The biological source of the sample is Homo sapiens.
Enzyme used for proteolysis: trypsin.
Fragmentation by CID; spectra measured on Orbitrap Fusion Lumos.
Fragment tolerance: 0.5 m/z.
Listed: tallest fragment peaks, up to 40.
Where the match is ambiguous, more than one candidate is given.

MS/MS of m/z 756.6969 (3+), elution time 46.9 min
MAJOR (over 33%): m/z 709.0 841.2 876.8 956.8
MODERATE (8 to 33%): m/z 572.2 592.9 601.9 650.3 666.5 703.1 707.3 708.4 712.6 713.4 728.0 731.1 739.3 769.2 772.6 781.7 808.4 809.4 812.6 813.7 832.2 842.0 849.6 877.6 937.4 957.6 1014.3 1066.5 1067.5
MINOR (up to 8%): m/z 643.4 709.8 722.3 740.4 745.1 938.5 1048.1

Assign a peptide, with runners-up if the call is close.
SGPDC[Carbamidomethyl]AGSLK[TMT6plex]EETGPSYQR
Certainty: confident, 99%

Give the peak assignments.
650.3 [y5], 707.3 [y6], 808.4 [y7], 937.4 [y8], 1066.5 [y9], 712.6 [y10^2+], 769.2 [y11^2+], 812.6 [y12^2+], 841.2 [y13^2+], 876.8 [y14^2+], 956.8 [y15^2+], 1014.3 [y16^2+], 709.0 [y17^3+], 728.0 [y18^3+], 601.9 [b10^2+], 666.5 [b11^2+], 731.1 [b12^2+], 781.7 [b13^2+], 592.9 [b10-H2O^2+], 772.6 [b13-H2O^2+], 849.6 [b15-H2O^2+]